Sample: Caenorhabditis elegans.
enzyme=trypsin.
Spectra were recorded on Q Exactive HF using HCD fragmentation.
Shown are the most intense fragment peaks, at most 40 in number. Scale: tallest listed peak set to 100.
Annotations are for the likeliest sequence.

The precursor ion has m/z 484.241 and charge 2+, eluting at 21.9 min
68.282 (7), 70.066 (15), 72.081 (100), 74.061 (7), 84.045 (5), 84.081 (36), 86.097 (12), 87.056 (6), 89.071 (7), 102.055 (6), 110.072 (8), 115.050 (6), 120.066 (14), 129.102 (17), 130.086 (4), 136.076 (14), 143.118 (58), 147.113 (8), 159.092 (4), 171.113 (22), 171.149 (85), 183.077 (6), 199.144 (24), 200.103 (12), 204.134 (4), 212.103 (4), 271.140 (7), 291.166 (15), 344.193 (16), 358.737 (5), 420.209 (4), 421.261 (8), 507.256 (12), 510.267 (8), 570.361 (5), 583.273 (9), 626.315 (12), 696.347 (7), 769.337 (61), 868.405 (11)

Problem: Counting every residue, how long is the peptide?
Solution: Residue count: 9.

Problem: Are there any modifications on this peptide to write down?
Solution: Negative.

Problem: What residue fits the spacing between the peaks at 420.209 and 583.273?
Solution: The gap is 163.064, which matches tyrosine (Y), residue mass 163.063.

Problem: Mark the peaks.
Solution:
147.11,y1 +K
204.13,y2 +G
291.17,y3 +S
420.21,y4 +E
583.27,y5 +Y
769.34,y7 +GE
868.41,y8 +V
199.14,b2 +VV
129.10,y1-H2O
130.09,y1-NH3
171.15,a2
72.08,V immonium
84.05,E-H2O immonium
84.08,K-NH3 immonium
102.06,E immonium
136.08,Y immonium

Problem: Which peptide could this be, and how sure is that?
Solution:
1. VVGEYESGK	0.99

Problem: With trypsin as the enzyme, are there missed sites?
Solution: No.